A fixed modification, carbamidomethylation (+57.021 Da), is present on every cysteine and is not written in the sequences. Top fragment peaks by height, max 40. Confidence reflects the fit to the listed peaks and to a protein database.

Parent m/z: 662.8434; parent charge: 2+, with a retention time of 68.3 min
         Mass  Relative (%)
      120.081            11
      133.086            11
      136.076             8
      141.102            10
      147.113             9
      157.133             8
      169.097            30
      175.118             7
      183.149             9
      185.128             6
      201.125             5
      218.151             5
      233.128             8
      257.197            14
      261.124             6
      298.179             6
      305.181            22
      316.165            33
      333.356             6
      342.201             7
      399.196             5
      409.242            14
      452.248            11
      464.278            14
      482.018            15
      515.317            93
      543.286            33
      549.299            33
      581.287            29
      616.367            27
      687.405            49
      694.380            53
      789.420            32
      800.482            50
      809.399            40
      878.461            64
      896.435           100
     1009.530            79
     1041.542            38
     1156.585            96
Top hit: PAFLSDIGDYVK, 0.99
Mods: none | Chemical formula: C62H93N13O19 | Calculated mass: 1323.6711 Da | Share of listed intensity explained: 47% | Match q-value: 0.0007 | Taxon: Chlamydomonas reinhardtii
Peak labels: 120.081 -> Imm-F | 136.076 -> Imm-Y | 141.102 -> a(2) | 147.113 -> y(1) | 169.097 -> b(2) | 201.125 -> int LS | 316.165 -> b(3) | 409.242 -> y(3) | 581.287 -> y(5) | 694.380 -> y(6) | 809.399 -> y(7) | 896.435 -> y(8) | 1009.530 -> y(9) | 1156.585 -> y(10)

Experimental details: The sample is from Chlamydomonas reinhardtii. Sample conditions: material: cells, membrane-enriched pellet; treatment: UV-B; time: 16 h; medium: High Salt Medium. Digestion: trypsin. Data acquired on Q Exactive HF.